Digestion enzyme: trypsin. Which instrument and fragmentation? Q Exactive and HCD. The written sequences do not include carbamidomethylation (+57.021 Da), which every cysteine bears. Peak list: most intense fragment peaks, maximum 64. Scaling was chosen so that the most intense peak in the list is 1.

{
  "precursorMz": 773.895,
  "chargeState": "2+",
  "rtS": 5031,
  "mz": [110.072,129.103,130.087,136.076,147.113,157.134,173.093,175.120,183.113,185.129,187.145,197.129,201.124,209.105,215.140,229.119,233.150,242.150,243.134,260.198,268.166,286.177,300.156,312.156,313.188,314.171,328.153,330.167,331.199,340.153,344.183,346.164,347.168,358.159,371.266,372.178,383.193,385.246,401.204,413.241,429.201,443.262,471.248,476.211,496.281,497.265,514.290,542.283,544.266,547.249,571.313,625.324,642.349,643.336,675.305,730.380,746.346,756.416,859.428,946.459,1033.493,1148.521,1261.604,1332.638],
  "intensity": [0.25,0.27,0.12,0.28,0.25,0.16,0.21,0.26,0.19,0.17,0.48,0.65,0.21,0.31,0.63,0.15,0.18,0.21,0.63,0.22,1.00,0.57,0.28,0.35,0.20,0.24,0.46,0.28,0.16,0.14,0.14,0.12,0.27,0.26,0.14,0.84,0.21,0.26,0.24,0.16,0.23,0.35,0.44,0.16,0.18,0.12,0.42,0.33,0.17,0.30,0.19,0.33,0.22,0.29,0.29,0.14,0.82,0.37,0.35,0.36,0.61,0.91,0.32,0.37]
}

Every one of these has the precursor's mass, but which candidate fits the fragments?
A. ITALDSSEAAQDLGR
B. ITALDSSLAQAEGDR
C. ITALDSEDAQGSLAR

The answer is ITALDSSLAQAEGDR, option B. The counts of b and y ions that match are 11 for A, 15 for B and 9 for C.

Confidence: high, 99%
Interpreted peaks: b3-H2O = 268.166, y11 = 1148.521, y7 = 746.346, b2-H2O = 197.129, b2 = 215.140, y10 = 1033.493, b3 = 286.177, a2 = 187.145, b5 = 514.290, y13 = 1332.638, y9 = 946.459, y8 = 859.428, y12 = 1261.604, y5 = 547.249, y6 = 675.305, internal ALD = 300.156, y3 = 347.168, y1 = 175.120, internal TALD = 401.204, internal SL = 201.124, internal TA = 173.093, internal LAQ = 313.188, internal SL-H2O = 183.113, b5-H2O = 496.281, internal AL = 185.129, internal AL-CO = 157.134, y4 = 476.211, internal LD = 229.119